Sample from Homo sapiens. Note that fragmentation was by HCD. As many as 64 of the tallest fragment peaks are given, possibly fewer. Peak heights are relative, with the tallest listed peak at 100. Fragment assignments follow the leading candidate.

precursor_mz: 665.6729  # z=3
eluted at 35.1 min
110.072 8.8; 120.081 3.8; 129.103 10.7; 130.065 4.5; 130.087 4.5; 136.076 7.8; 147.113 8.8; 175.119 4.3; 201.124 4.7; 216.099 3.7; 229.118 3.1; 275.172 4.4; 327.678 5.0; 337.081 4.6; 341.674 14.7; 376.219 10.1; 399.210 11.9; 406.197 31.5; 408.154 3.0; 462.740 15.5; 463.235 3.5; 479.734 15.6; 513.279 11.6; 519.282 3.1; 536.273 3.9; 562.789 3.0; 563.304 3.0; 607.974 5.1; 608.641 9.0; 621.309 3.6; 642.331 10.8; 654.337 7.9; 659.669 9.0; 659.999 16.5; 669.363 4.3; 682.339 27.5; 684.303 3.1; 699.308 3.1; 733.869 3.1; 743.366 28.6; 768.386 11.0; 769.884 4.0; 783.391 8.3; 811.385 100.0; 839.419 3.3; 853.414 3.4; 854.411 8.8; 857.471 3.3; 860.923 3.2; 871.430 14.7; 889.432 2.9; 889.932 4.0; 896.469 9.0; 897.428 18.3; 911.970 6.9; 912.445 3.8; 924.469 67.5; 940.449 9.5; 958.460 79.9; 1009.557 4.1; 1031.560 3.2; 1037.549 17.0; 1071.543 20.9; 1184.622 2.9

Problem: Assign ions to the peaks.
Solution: 147.113 -> y1+, 275.172 -> y3+, 376.219 -> y4+, 513.279 -> y5+, 642.331 -> y6+, 743.366 -> y7+, 871.430 -> y8+, 958.460 -> y9+, 479.734 -> y9++, 1071.543 -> y10+, 536.273 -> y10++, 1184.622 -> y11+, 399.210 -> b4+, 682.339 -> b6+, 341.674 -> b6++, 811.385 -> b7+, 406.197 -> b7++, 924.469 -> b8+, 462.740 -> b8++, 1037.549 -> b9+, 519.282 -> b9++, 562.789 -> b10++, 860.923 -> b15++, 889.432 -> b16++, 129.103 -> y1-H2O+, 130.087 -> y1-NH3+, 201.124 -> y2-NH3+, 853.414 -> y8-H2O+, 854.411 -> y8-NH3+, 940.449 -> y9-H2O+, 783.391 -> a7+, 896.469 -> a8+, 1009.557 -> a9+, 659.669 -> precursor-H2O+++, 659.999 -> precursor-NH3+++, 216.099 -> SQ internal, 110.072 -> immonium H, 889.932 -> b16++ isotope

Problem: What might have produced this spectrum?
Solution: RGQGPWELLSQTEHTGAK (very high)

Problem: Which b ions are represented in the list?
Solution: b4, b6, b7, b8, b9, b10, b15 and b16.

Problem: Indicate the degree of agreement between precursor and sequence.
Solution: The m/z calculates to 665.6729, so the error is -0.1 ppm.

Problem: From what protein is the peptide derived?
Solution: Uncharacterized protein C8orf58 (C8orf58, Q8NAV2), residues 241 to 258.

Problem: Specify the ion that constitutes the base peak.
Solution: m/z 811.385 = b7+; the first 7 residues (RGQGPWE), charge 1+.